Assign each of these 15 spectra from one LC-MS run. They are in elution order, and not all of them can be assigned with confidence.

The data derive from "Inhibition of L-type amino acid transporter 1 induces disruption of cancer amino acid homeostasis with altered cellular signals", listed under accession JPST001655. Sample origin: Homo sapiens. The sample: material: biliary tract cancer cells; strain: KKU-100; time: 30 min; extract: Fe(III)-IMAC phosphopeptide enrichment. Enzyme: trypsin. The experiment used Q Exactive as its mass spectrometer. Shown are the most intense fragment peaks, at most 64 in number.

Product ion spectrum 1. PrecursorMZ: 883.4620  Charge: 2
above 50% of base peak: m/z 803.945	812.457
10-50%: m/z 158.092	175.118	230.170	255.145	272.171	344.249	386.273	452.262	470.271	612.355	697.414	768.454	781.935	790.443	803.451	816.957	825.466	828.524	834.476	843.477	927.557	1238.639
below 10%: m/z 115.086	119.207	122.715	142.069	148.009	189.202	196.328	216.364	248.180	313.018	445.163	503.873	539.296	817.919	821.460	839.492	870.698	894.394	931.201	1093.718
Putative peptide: [+229.1629]-RAASVAAATTS[+79.9663]PTPR
Conf.: fairly high, 85%
Not ruled out: something unlisted (very low, 15%)
Protein: Zinc finger protein 652 (ZNF652, Q9Y2D9)
Organism: Homo sapiens
Order not fixed by the main ion series: A2-A8, T9-S11, P12-T13
Fragment matches: 158.09: y1-17 | 175.12: y1 | 230.17: tag ion | 255.15: y2-17 | 272.17: y2 | 386.27: b1 | 452.26: y4-18 | 470.27: y4 | 539.30: y5-98 | 697.41: b5-17 | 768.45: b6-17 | 834.48: precursor-98(2+) | 839.49: b7-17 | 927.56: b8

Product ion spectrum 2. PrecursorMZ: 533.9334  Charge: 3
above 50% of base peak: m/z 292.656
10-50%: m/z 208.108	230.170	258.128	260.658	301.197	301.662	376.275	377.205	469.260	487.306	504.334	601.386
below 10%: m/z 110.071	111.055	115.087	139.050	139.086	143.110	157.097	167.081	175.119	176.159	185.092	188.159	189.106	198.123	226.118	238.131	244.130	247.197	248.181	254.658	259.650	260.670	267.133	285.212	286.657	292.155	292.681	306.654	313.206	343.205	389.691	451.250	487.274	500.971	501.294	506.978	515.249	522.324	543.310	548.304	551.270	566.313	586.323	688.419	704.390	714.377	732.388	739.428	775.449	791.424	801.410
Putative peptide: [+229.1629]-M[+15.9949]SS[+79.9663]PPSSPQK[+229.1629]
Conf.: fairly high, 85%
Not ruled out: [+229.1629]-M[+15.9949]S[+79.9663]SPPSSPQK[+229.1629] (very low, 15%)
Positional isomers that this scan does not fully resolve.
Protein: Fibronectin type-III domain-containing protein 3A (FNDC3A, Q9Y2H6)
Organism: Homo sapiens
Order not fixed by the main ion series: S2-P5
Fragment matches for the first candidate: 230.17: tag ion | 292.68: y3-17(2+) | 301.20: y3(2+) | 376.28: y1 | 377.21: b1 | 487.31: y2-17 | 504.33: y2 | 601.39: y3 | 688.42: y4 | 775.45: y5

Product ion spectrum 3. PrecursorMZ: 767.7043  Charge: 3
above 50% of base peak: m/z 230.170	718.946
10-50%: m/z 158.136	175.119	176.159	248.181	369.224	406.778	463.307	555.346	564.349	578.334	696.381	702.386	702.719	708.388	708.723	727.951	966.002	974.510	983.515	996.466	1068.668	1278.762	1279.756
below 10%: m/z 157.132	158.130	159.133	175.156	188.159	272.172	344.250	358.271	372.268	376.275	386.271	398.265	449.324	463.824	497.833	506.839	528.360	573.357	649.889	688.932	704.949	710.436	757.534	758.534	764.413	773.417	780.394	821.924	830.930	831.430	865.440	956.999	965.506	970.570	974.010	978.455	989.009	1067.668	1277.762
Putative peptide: [+229.1629]-RK[+229.1629]S[+79.9663]LSDS[+79.9663]ESDDSK[+229.1629]
Conf.: medium, 80%
Not ruled out: [+229.1629]-RK[+229.1629]SLS[+79.9663]DS[+79.9663]ESDDSK[+229.1629] (very low, 5%); [+229.1629]-RK[+229.1629]S[+79.9663]LSDSES[+79.9663]DDSK[+229.1629] (very low, 5%)
Positional isomers that this scan does not fully resolve.
Protein: Chromobox protein homolog 3 (CBX3, Q13185)
Organism: Homo sapiens
Fragment matches for the first candidate: 230.17: tag ion | 372.27: b2(2+) | 376.28: y1 | 386.27: b1 | 406.78: b3-98(2+) | 463.31: y2 | 506.84: b5-98(2+) | 564.35: b6-98(2+) | 578.33: y3 | 780.39: y5 | 978.46: y7-98

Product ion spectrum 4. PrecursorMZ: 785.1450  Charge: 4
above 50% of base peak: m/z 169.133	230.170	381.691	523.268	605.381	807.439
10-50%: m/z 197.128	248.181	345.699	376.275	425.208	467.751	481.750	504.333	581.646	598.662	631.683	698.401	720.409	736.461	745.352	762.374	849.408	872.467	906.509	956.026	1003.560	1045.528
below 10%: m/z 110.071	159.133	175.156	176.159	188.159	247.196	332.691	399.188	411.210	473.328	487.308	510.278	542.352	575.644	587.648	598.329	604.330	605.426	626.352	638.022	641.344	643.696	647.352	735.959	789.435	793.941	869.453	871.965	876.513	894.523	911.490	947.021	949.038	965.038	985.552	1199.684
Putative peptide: [+229.1629]-RTC[+57.0215]DSIT[+79.9663]PSK[+229.1629]SS[+79.9663]PVPVSDTQK[+229.1629]
Conf.: medium, 75%
Not ruled out: [+229.1629]-RTC[+57.0215]DSIT[+79.9663]PSK[+229.1629]S[+79.9663]SPVPVSDTQK[+229.1629] (very low, 20%)
Positional isomers that this scan does not fully resolve.
Protein: Nucleolar protein 8 (NOL8, Q76FK4)
Organism: Homo sapiens
Fragment matches for the first candidate: 169.13: int. PV-28 | 197.13: int. PV | 230.17: tag ion | 376.28: y1 | 381.69: b4(2+) | 399.19: int. PVSD | 425.21: b5(2+) | 481.75: b6(2+) | 487.31: y2-17 | 504.33: y2 | 523.27: b7-98(2+) | 542.35: int. PSK[+229.1629] | 604.33: y12(3+) | 605.38: y3 | 647.35: b3 | 720.41: y4 | 745.35: b4-17 | 762.37: b4 | 789.44: y5-18 | 793.94: b10-98(2+) | 807.44: y5 | 849.41: b5 | 906.51: y6 | 949.04: y14-98(2+) | 985.55: y7-18 | 1003.56: y7 | 1045.53: b7-98 | 1199.68: y9

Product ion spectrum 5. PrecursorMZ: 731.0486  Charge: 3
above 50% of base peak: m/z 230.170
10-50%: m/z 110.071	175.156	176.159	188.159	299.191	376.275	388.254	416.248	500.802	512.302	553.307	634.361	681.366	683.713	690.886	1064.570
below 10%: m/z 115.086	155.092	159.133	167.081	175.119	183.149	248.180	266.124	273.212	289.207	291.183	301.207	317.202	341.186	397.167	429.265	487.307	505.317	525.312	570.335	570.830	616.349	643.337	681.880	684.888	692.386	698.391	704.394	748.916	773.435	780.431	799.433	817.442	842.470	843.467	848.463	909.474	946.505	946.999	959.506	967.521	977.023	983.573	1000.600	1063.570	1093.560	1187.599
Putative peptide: [+229.1629]-WHQVETT[+79.9663]PLREEK[+229.1629]
Conf.: medium, 80%
Not ruled out: [+229.1629]-WHQVET[+79.9663]TPLREEK[+229.1629] (very low, 15%)
Positional isomers that this scan does not fully resolve.
Protein: Myosin phosphatase Rho-interacting protein (MPRIP, Q6WCQ1)
Organism: Homo sapiens
Fragment matches for the first candidate: 110.07: imm(H) | 230.17: tag ion | 341.19: b3(2+) | 376.28: y1 | 388.25: a1 | 416.25: b1 | 487.31: y2-18 | 500.80: y6(2+) | 505.32: y2 | 525.31: a2 | 553.31: b2 | 616.35: y3-18 | 634.36: y3 | 681.37: b3 | 698.39: precursor-98(3+) | 773.44: y4-17 | 780.43: b4 | 909.47: b5 | 983.57: y6-17 | 1000.60: y6 | 1093.56: b7-98

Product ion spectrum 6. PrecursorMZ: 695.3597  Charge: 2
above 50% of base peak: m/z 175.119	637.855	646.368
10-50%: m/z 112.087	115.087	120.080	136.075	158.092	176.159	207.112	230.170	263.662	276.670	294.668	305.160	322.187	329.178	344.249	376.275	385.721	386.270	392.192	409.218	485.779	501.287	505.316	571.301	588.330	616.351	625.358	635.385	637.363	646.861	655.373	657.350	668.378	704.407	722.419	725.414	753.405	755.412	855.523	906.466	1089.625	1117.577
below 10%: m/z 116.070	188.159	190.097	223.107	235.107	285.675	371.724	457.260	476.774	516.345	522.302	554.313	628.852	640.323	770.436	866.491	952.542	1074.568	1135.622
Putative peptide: [+229.1629]-RSDS[+79.9663]LLSFR
Conf.: high, 99%
Not ruled out: none
Protein: Cdc42 effector protein 1 (CDC42EP1, Q00587)
Organism: Homo sapiens
Order not fixed by the main ion series: S2-D3
Fragment matches: 112.09: imm(R-17) | 120.08: imm(F) | 158.09: y1-17 | 175.12: y1 | 230.17: tag ion | 305.16: y2-17 | 322.19: y2 | 329.18: b4-98(2+) | 385.72: b5-98(2+) | 386.27: b1 | 392.19: y3-17 | 409.22: y3 | 485.78: b7-98(2+) | 522.30: y4 | 571.30: b3-17 | 588.33: b3 | 635.39: y5 | 646.37: precursor-98(2+) | 657.35: b4-98 | 704.41: y6-98 | 770.44: b5-98 | 906.47: y8-98

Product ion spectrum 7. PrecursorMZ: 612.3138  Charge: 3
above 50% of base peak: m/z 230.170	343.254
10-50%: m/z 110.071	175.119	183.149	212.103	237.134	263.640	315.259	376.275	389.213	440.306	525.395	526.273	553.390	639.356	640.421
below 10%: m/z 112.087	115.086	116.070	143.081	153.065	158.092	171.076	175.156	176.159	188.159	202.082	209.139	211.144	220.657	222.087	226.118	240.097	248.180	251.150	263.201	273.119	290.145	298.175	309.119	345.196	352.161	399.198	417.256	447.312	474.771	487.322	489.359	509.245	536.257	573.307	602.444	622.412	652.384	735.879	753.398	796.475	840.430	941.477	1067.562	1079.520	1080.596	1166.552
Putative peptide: [+229.1629]-LPISSS[+79.9663]TSNLHVDR
Conf.: medium, 65%
Not ruled out: [+229.1629]-LPISS[+79.9663]STSNLHVDR (very low, 25%)
Positional isomers that this scan does not fully resolve.
Protein: Tetratricopeptide repeat protein 7B (TTC7B, Q86TV6)
Organism: Homo sapiens
Fragment matches for the first candidate: 110.07: imm(H) | 112.09: imm(R-17) | 158.09: y1-17 | 175.12: y1 | 183.15: int. PI-28 | 202.08: int. SN | 209.14: int. HV-28 | 211.14: int. PI | 230.17: tag ion | 237.13: int. HV | 251.15: int. LH | 263.64: y4(2+) | 273.12: y2-17 | 290.15: y2 | 298.18: int. PIS | 315.26: a1 | 343.25: b1 | 352.16: int. HVD | 389.21: y3 | 440.31: b2 | 509.25: y4-17 | 525.40: a3 | 526.27: y4 | 553.39: b3 | 622.41: b4-18 | 639.36: y5 | 640.42: b4 | 753.40: y6 | 796.48: b6-98 | 840.43: y7 | 941.48: y8

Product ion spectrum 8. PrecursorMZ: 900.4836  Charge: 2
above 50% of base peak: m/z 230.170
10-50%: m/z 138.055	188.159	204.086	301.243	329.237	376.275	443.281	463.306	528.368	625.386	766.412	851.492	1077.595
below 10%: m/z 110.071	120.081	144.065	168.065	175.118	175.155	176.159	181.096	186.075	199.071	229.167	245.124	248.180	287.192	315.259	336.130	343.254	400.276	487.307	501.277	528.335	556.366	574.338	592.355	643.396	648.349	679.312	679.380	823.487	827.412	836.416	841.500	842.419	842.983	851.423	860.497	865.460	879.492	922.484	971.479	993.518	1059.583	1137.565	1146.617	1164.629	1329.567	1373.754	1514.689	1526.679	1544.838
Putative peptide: [+229.1629]-VNIS[+79.9663]PTISSESK[+229.1629]
Conf.: high, 98%
Not ruled out: none
Protein: Endonuclease 8-like 3 (NEIL3, Q8TAT5)
Organism: Homo sapiens
Order not fixed by the main ion series: P5-T6, S9-E10
Fragment matches: 230.17: tag ion | 301.24: a1 | 329.24: b1 | 376.28: y1 | 443.28: b2 | 463.31: y2 | 528.37: a3 | 556.37: b3 | 574.34: y3-18 | 625.39: b4-98 | 679.38: y4 | 766.41: y5 | 823.49: b6-98 | 851.49: precursor-98(2+) | 879.49: y6 | 1059.58: y8-18 | 1077.60: y8 | 1146.62: y9-98 | 1373.75: y11-98

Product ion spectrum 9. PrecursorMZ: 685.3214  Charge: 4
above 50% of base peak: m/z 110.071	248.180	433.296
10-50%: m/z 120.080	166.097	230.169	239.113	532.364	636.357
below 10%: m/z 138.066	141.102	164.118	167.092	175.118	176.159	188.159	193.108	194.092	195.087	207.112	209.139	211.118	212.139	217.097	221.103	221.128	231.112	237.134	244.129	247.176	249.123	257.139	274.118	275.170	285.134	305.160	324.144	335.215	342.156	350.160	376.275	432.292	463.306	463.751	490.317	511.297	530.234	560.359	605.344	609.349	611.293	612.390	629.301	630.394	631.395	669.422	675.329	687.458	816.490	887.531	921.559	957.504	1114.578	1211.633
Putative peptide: [+229.1629]-HTFSGVAS[+79.9663]VES[+79.9663]SSGEAFHVGK[+229.1629]
Conf.: very low, 10%
Not ruled out: [+229.1629]-HTFSGVAS[+79.9663]VESS[+79.9663]SGEAFHVGK[+229.1629] (very low, 5%); [+229.1629]-HTFSGVAS[+79.9663]VESSS[+79.9663]GEAFHVGK[+229.1629] (very low, 5%); [+229.1629]-HTFS[+79.9663]GVAS[+79.9663]VESSSGEAFHVGK[+229.1629] (very low, 5%); something unlisted (medium, 75%)
Positional isomers that this scan does not fully resolve.
Fragment matches for the first candidate: 110.07: imm(H) | 120.08: imm(F) | 209.14: int. HV-28 | 221.13: int. TF-28 | 230.17: tag ion | 231.11: int. TF-18 | 237.13: int. HV | 244.13: int. SGV | 249.12: int. TF | 257.14: int. FH-28 | 285.13: int. FH | 335.22: y4(2+) | 376.28: y1 | 433.30: y2 | 532.36: y3 | 669.42: y4 | 816.49: y5 | 887.53: y6

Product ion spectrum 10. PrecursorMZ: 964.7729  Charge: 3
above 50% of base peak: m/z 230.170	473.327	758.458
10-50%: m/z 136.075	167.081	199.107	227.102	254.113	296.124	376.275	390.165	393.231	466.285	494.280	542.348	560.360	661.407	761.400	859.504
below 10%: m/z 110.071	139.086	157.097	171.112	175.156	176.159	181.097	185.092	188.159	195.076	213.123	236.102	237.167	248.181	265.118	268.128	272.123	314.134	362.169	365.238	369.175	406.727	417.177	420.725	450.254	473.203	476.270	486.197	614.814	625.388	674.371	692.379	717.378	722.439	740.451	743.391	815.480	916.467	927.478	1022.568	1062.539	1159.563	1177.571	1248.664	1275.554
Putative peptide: [+229.1629]-YTPTS[+79.9663]PSYS[+79.9663]PSSPEYTPTSPK[+229.1629]
Conf.: low, 50%
Not ruled out: [+229.1629]-YTPTS[+79.9663]PSYSPSS[+79.9663]PEYTPTSPK[+229.1629] (very low, 15%); [+229.1629]-YTPTS[+79.9663]PS[+79.9663]YSPSSPEYTPTSPK[+229.1629] (very low, 15%); [+229.1629]-YTPTS[+79.9663]PSY[+79.9663]SPSSPEYTPTSPK[+229.1629] (very low, 10%); something unlisted (very low, 10%)
Positional isomers that this scan does not fully resolve.
Protein: DNA-directed RNA polymerase II subunit RPB1 (POLR2A, P24928)
Organism: Homo sapiens
Fragment matches for the first candidate: 136.08: imm(Y) | 157.10: int. PS-28 | 167.08: int. PS-18 | 171.11: int. TP-28 | 181.10: int. TP-18 | 185.09: int. PS | 199.11: int. TP | 227.10: int. PE | 230.17: tag ion | 237.17: y2(2+) | 254.11: int. PSS-18 | 265.12: int. YT | 272.12: int. PSS | 296.12: int. SPE-18 | 314.13: int. SPE | 362.17: int. YTP | 365.24: a1 | 369.18: int. PSSP | 376.28: y1 | 390.17: int. PEY | 393.23: b1 | 466.29: a2 | 473.33: y2 | 476.27: b2-18 | 494.28: b2 | 542.35: y3-18 | 560.36: y3 | 661.41: y4 | 674.37: b4-18 | 692.38: b4 | 740.45: y5-18 | 758.46: y5 | 761.40: b5-98 | 859.50: y6 | 1022.57: y7 | 1248.66: y9 | 1275.55: b9-98

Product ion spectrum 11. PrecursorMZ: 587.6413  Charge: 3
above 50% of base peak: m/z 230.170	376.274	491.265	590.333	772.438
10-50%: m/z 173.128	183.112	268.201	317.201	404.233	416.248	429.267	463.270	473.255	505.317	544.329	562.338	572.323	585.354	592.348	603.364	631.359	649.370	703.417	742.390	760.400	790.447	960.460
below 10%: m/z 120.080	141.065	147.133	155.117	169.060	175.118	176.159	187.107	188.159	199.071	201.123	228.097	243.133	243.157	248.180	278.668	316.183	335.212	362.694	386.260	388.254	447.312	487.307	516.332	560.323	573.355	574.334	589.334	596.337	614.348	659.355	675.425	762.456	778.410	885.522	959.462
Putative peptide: [+229.1629]-SSSVLS[+79.9663]LEGSEK[+229.1629]
Conf.: medium, 65%
Not ruled out: [+229.1629]-SSSVLSLEGS[+79.9663]EK[+229.1629] (very low, 30%)
Positional isomers that this scan does not fully resolve.
Protein: Pleckstrin homology domain-containing family G member 3 (PLEKHG3, A1L390)
Organism: Homo sapiens
Fragment matches for the first candidate: 187.11: int. SV | 230.17: tag ion | 243.13: int. LE | 316.18: y4-18(2+) | 317.20: b1 | 376.27: y1 | 404.23: b2 | 463.27: a3 | 473.26: b3-18 | 487.31: y2-18 | 491.27: b3 | 505.32: y2 | 562.34: a4 | 572.32: b4-18 | 574.33: y3-18 | 590.33: b4 | 592.35: y3 | 631.36: y4-18 | 649.37: y4 | 675.43: a5 | 703.42: b5 | 760.40: y5-18 | 772.44: b6-98 | 778.41: y5 | 885.52: b7-98

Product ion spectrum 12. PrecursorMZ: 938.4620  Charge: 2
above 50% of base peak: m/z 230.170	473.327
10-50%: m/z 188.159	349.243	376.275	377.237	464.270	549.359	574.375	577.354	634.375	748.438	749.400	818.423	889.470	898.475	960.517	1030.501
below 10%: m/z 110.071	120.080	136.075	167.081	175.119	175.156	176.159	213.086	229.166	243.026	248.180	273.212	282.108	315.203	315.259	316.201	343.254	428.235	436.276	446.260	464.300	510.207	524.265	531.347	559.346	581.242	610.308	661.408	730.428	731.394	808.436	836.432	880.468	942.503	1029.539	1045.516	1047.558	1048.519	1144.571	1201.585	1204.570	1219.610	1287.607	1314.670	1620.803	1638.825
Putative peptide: [+229.1629]-FSIGDS[+79.9663]PDSSTPK[+229.1629]
Conf.: high, 99%
Not ruled out: none
Protein: G2 and S phase-expressed protein 1 (GTSE1, Q9NYZ3)
Organism: Homo sapiens
Order not fixed by the main ion series: P7-D8
Fragment matches: 120.08: imm(F) | 213.09: int. PD | 230.17: tag ion | 349.24: a1 | 376.28: y1 | 377.24: b1 | 436.28: a2 | 446.26: b2-18 | 464.27: b2 | 473.33: y2 | 549.36: a3 | 559.35: b3-18 | 574.38: y3 | 577.35: b3 | 634.38: b4 | 661.41: y4 | 730.43: y5-18 | 731.39: b5-18 | 748.44: y5 | 749.40: b5 | 818.42: b6-98 | 889.47: precursor-98(2+) | 942.50: y7-18 | 960.52: y7 | 1029.54: y8-98 | 1030.50: b8-98 | 1144.57: y9-98 | 1201.59: y10-98 | 1204.57: b10-98 | 1314.67: y11-98

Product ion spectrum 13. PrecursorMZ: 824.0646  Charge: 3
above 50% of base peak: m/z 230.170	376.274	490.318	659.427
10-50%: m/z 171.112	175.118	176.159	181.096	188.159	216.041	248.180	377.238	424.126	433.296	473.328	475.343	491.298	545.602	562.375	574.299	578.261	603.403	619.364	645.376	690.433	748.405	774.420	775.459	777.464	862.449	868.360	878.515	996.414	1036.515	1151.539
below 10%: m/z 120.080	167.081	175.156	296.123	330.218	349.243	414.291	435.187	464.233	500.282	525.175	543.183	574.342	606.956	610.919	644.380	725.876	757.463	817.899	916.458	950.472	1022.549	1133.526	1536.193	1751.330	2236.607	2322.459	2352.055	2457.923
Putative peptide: [+229.1629]-FLEENSSDPT[+79.9663]YTSSLGGK[+229.1629]
Conf.: low, 50%
Not ruled out: [+229.1629]-FLEENSSDPTY[+79.9663]TSSLGGK[+229.1629] (low, 45%)
Positional isomers that this scan does not fully resolve.
Protein: Ephrin type-B receptor 4 (EPHB4, P54760)
Organism: Homo sapiens
Fragment matches for the first candidate: 120.08: imm(F) | 230.17: tag ion | 349.24: a1 | 376.27: y1 | 377.24: b1 | 433.30: y2 | 490.32: b2 | 543.18: int. PT[+79.9663]YT | 603.40: y4 | 619.36: b3 | 690.43: y5 | 748.41: b4 | 777.46: y6 | 862.45: b5 | 878.52: y7 | 1036.52: b7 | 1133.53: b8-18 | 1151.54: b8

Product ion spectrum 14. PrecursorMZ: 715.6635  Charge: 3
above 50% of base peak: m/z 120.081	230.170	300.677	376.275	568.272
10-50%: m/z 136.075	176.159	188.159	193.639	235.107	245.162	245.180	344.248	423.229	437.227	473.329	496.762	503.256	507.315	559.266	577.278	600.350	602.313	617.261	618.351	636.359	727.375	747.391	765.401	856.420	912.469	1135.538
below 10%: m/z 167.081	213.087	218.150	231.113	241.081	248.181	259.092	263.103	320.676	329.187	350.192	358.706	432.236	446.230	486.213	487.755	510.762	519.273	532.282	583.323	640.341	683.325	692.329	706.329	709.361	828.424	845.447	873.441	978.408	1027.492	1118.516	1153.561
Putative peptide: [+229.1629]-RMT[+79.9663]GSEFDFEEMK[+229.1629]
Conf.: high, 99%
Not ruled out: none
Protein: Rab GDP dissociation inhibitor beta (GDI2, P50395)
Organism: Homo sapiens
Order not fixed by the main ion series: M2-E6
Fragment matches: 120.08: imm(F) | 193.64: b1(2+) | 230.17: tag ion | 235.11: int. FD-28 | 241.08: int. EE-18 | 259.09: int. EE | 263.10: int. FD | 300.68: b3-98(2+) | 329.19: b4-98(2+) | 376.28: y1 | 437.23: b6-98(2+) | 486.21: b6(2+) | 507.32: y2 | 510.76: b7-98(2+) | 568.27: b8-98(2+) | 600.35: b3-98 | 617.26: b8(2+) | 618.35: y3-18 | 636.36: y3 | 706.33: b10-98(2+) | 747.39: y4-18 | 765.40: y4 | 873.44: b6-98 | 912.47: y5 | 1027.49: y6 | 1135.54: b8-98

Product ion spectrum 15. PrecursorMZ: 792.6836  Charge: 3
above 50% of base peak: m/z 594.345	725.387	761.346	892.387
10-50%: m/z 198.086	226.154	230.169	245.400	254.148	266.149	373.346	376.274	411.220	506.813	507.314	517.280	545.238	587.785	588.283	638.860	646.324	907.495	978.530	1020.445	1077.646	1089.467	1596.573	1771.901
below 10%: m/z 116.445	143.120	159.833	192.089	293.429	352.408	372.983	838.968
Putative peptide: [+229.1629]-ATDEDMQS[+79.9663]LAS[+79.9663]LMSMK[+229.1629]
Conf.: high, 99%
Not ruled out: none
Protein: EH domain-binding protein 1 (EHBP1, Q8NDI1)
Organism: Homo sapiens
Order not fixed by the main ion series: A1-D3, S8-L12
Fragment matches: 230.17: tag ion | 376.27: y1 | 411.22: y5-17(2+) | 507.31: y2 | 517.28: b3 | 594.35: y3 | 646.32: b4 | 725.39: y4 | 761.35: b5 | 892.39: b6 | 907.50: y6-98 | 978.53: y7-98 | 1020.45: b7 | 1089.47: b8-98